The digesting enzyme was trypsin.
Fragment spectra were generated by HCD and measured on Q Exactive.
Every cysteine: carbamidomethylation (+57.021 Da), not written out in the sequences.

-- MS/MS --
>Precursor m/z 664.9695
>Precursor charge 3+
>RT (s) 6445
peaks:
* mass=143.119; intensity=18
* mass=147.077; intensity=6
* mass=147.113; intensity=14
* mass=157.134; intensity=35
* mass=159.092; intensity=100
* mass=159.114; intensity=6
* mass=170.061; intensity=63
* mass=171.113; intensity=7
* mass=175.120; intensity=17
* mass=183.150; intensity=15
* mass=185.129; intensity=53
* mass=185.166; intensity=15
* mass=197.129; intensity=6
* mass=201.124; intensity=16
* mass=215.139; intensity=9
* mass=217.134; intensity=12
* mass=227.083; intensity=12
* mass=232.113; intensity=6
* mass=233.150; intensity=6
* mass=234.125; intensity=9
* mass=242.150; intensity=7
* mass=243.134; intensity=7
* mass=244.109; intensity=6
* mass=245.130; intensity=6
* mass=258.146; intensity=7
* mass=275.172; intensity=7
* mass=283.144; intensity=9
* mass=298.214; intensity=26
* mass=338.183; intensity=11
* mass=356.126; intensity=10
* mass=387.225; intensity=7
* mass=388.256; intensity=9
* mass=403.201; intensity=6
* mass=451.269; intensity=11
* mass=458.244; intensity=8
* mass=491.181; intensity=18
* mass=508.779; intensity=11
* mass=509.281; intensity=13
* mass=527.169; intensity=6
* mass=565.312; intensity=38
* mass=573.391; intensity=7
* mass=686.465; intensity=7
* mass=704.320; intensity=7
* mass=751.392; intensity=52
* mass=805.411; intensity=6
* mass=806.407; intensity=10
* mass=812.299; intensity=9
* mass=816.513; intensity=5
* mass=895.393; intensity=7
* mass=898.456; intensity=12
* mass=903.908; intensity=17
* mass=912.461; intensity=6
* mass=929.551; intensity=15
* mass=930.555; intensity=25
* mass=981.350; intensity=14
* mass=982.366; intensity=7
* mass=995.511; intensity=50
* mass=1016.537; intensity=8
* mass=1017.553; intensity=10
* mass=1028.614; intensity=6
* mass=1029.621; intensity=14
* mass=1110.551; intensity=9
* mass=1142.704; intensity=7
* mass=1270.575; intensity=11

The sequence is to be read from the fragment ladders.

The precursor's neutral mass is 1991.887 Da, given m/z 664.9695 and charge 3+.

y series (read from the C-terminus; start 19.018, water plus a proton):
y1 175.120: +156.102 = R
y2 338.183: +163.063 = Y
y3 451.269: +113.086 = L/I
y4 565.312: +114.043 = N
y5 751.392: +186.080 = W
y6 898.456: +147.064 = F
y7 995.511: +97.055 = P
y8 1110.551: +115.040 = D
y9 1270.575: +160.024 = C(+57.02)
What remains between the final y ion and the whole peptide (MH+)? 722.32 = a gap, left open

Result: [722.32]CDPFWNLYR, incomplete where a mass is shown. Any L could be I.

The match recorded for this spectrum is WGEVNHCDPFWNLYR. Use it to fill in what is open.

The gap of 722.32 is WGEVNH, calculated 722.314.
Its calculated mass is 1991.874 Da, and the precursor gives 1991.887.

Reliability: 99%
Labelled peaks: 159.092 [imm(W)]; 175.120 [y(1)]; 244.109 [b(2)]; 338.183 [y(2)]; 451.269 [y(3)]; 491.181 [b(8)-NH3++]; 527.169 [internal NHCD]; 565.312 [y(4)]; 704.320 [y(10)++]; 751.392 [y(5)]; 895.393 [y(14)-NH3++]; 898.456 [y(6)]; 903.908 [y(14)++]; 981.350 [b(8)-NH3]; 995.511 [y(7)]; 1110.551 [y(8)]; 1270.575 [y(9)]